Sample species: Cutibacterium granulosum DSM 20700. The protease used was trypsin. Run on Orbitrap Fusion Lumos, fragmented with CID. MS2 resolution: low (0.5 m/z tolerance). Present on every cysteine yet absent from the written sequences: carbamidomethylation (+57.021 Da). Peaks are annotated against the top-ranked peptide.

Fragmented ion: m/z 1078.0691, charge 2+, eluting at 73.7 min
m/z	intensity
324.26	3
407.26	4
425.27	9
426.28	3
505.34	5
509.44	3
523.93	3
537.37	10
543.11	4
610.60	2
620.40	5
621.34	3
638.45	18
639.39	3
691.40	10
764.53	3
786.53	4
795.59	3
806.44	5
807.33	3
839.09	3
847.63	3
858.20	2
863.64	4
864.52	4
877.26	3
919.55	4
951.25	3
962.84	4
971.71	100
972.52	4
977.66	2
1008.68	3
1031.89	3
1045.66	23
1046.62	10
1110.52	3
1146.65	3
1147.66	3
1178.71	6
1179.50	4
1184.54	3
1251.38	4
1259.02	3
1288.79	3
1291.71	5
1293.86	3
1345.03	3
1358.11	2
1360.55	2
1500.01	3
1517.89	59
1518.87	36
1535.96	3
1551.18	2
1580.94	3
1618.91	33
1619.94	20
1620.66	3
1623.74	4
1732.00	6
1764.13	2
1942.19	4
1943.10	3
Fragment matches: 505.34 is y(5), 691.40 is y(7), 806.44 is y(8), 919.55 is y(9), 1178.71 is y(11), 1291.71 is y(12), 1517.89 is y(14), 1618.91 is y(15), 1732.00 is y(16), 1942.19 is y(18), 971.71 is y(18)++, 537.37 is b(5), 638.45 is b(6), 864.52 is b(8), 977.66 is b(9), 1535.96 is b(14), 1764.13 is b(16), 407.26 is b(4)-NH3, 847.63 is b(8)-NH3, 509.44 is a(5), 639.39 is b(6) 13C, 807.33 is y(8) 13C, 1518.87 is y(14) 13C, 1619.94 is y(15) 13C, 1943.10 is y(18) 13C
ID: NVPLITPELVCLDADLGSTK
Match confidence: secure
Elemental formula: C94H159N23O32S | Intensity explained: 70% | Taxon: Cutibacterium granulosum | Observed mass: 2154.124 Da | Residues whose order the peaks leave open: N1-V2, P3-L4, P7-E8, V10-C11, G17-K20